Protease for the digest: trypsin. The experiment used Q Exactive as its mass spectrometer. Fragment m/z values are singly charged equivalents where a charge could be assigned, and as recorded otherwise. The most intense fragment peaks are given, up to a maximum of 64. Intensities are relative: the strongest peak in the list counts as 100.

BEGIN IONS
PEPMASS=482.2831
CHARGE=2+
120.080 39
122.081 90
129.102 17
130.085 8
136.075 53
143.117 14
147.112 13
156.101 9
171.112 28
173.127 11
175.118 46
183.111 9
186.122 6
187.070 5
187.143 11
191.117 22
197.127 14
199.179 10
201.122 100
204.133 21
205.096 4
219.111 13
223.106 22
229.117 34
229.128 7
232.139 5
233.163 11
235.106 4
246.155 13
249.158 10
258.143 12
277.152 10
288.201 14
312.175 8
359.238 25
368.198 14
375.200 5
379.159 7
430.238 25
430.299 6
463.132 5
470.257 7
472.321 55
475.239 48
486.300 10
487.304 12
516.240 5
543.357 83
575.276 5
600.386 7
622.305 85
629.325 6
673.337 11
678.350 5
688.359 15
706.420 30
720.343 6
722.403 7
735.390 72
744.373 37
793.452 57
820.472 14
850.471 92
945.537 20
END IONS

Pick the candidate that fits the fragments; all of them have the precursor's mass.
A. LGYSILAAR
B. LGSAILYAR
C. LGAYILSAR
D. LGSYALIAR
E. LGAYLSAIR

The peptide is LGSYALIAR (D). Matching b and y ions: 6 for A, 7 for B, 5 for C, 10 for D and 6 for E.

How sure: 99%
Ions assigned: y1 (175.118); y2 (246.155); y3 (359.238); y4 (472.321); y5 (543.357); y6 (706.420); y7 (793.452); y8 (850.471); b2 (171.112); b3 (258.143); y2-NH3 (229.128); a2 (143.117); int. GSYA (379.159); Y immonium (136.075)